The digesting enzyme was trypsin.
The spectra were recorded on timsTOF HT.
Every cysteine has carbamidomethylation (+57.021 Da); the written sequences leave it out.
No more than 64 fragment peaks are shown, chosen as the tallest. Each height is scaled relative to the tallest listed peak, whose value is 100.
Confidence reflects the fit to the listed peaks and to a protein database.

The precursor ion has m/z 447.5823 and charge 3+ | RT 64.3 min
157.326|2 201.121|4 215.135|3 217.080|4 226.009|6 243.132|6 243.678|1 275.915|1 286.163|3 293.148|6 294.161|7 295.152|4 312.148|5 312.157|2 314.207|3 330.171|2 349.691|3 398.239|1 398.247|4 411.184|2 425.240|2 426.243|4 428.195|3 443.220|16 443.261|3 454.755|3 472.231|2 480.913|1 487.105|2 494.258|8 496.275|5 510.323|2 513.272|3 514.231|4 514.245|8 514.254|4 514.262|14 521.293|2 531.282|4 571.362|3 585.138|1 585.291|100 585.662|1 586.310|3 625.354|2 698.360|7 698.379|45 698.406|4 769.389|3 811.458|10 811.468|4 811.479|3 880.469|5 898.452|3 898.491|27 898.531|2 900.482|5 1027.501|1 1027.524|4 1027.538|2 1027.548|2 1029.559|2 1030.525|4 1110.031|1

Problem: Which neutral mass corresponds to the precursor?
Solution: Evaluating 3 × (m/z − 1.00728) gives 1339.725 Da.

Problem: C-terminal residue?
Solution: Arginine (R).

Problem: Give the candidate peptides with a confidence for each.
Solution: SLLESIIAAMHR
Assignment confidence: secure

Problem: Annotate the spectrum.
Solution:
585.29: y5
698.38: y6
898.49: y8
443.22: y3
514.26: y9²⁺
811.46: y7
243.13: LE internal
293.15: y5²⁺
880.47: y8-H2O
201.12: b2
217.08: ES internal
514.25: y4
295.15: y2-NH3
349.69: y6²⁺
314.21: b3
425.24: b4-H2O
1027.54: y9
898.53: b9
1029.56: b10
625.35: b6-H2O

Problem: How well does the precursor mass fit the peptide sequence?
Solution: That is an error of -2.3 ppm, since the calculated m/z is 447.5833.

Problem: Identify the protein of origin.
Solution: Transcription regulator TrmB N-terminal domain-containing protein (NEF87_001274, A0ABY6HQY6), residues 921 to 932.

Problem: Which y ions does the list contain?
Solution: y3, y4, y5, y6, y7, y8 and y9.

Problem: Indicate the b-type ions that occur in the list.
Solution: b2, b3, b9 and b10.